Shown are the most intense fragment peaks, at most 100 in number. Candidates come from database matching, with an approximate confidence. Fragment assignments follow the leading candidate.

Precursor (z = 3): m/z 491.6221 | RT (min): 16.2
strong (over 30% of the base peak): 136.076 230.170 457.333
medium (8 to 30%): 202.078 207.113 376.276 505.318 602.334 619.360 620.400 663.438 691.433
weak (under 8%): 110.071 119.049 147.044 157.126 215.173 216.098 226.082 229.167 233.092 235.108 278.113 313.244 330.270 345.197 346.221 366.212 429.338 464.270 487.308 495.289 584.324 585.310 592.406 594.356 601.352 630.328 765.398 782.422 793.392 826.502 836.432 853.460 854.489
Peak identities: {"376.276": "y1", "505.318": "y2", "619.360": "y3", "782.422": "y4", "853.460": "y5", "457.333": "b2", "229.167": "b2^2+", "620.400": "b3", "691.433": "b4", "346.221": "b4^2+", "854.489": "b5", "487.308": "y2-18", "601.352": "y3-18", "602.334": "y3-17", "765.398": "y4-17", "836.432": "y5-17", "330.270": "a1", "429.338": "a2", "592.406": "a3", "663.438": "a4", "826.502": "a5", "207.113": "internal-YA-28", "235.108": "internal-YA", "278.113": "internal-YN", "136.076": "immonium Y", "230.170": "whole tag"}
Candidate peptides:
#1 K(+229.16)VYAYNEK(+229.16) (0.65)
#2 (+229.16)-KVYAYNEK(+229.16) (0.25)
These differ only in where the modification sits.
Measured neutral mass: 1471.844 Da

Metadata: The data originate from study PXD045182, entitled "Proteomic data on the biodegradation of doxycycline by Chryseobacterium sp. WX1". The analysed material came from Chryseobacterium sp. P567. Sample conditions: strain: WX1; material: cells; time: 24 h; medium: doxycycline degradation medium. The proteins underwent trypsin digestion. These are HCD spectra acquired on Orbitrap Exploris 480.